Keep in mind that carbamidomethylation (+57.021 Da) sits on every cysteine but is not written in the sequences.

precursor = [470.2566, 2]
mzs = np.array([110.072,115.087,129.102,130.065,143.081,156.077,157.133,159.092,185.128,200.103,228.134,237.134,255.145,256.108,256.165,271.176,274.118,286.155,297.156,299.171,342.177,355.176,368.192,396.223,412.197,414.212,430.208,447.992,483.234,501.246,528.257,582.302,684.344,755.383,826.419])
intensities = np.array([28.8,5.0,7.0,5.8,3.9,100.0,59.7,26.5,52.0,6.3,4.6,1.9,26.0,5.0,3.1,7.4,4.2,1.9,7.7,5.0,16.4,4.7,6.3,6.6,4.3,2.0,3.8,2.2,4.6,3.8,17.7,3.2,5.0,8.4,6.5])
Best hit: IAAGVWSVH [secure, 99%]
Explained intensity: 86%; Bond coverage: 7 of 8; Precursor neutral mass: 938.499 Da
Peak assignments: {"110.072": "H immonium", "115.087": "int. AA-CO", "143.081": "int. AA", "156.077": "y1", "157.133": "a2", "159.092": "W immonium", "185.128": "b2", "200.103": "int. AAG", "228.134": "int. AGV", "237.134": "y2-H2O", "255.145": "y2", "256.108": "int. WS-H2O", "256.165": "b3", "274.118": "int. WS", "286.155": "int. VW", "299.171": "int. AAGV", "342.177": "y3", "414.212": "int. AGVW", "430.208": "int. GVWS", "528.257": "y4", "684.344": "y6", "755.383": "y7", "826.419": "y8"}

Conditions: Sample source (organism): Synechococcus elongatus PCC 7942 = FACHB-805. Experimental condition: strain: PCC 7942; material: isolated thylakoid membranes; genotype: wild type; medium: BG11; treatment: growth light (40 µmol photons m-2 s-1); time: 14 days. The proteins had been digested by trypsin. Spectra were acquired on Q Exactive.